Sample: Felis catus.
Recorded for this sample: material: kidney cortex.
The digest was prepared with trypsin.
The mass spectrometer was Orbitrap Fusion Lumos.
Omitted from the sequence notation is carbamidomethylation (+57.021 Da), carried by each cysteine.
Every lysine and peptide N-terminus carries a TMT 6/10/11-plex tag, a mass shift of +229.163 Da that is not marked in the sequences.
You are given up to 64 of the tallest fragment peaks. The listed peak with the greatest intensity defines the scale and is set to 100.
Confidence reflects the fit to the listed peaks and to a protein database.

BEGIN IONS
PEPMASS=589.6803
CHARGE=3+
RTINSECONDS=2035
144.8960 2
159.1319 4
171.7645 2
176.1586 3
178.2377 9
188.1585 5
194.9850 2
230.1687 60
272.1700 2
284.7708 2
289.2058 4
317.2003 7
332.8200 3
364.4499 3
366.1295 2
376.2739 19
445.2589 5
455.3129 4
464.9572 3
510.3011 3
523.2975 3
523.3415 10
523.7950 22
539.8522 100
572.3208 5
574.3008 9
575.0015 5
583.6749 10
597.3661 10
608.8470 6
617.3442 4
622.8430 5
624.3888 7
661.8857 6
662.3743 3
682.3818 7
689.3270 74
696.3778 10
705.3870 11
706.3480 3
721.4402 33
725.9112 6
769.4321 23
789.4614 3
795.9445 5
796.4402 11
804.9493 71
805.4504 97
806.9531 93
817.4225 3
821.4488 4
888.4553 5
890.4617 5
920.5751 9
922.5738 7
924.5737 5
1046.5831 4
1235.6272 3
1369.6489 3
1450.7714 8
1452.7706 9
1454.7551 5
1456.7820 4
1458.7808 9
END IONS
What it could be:
- SQEDKPTFK (confidence 99%)
Chemical formula: C71[13C]12H134N15[15N]3O23
Mass error: +0.4 ppm
Share of listed intensity explained: 46%
Bonds covered: 8 of 8
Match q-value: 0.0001
Source protein: Caldesmon 1 (CALD1, A0ABI7WW06)
Fragment assignments:
ion	m/z
y(5)++	539.8522
b(4)	689.3270
cleaved tag	230.1687
y(4)	721.4402
b(5)++	523.7950
y(1)	376.2739
y(2)	523.3415
b(8)++	696.3778
y(6)++	597.3661
precursor-H2O+++	583.6749
b(3)	574.3008
b(1)	317.2003
y(3)	624.3888
y(7)++	661.8857
y(8)++	725.9112
b(2)	445.2589
b(7)++	622.8430
b(6)++	572.3208
b(5)	1046.5831
a(1)	289.2058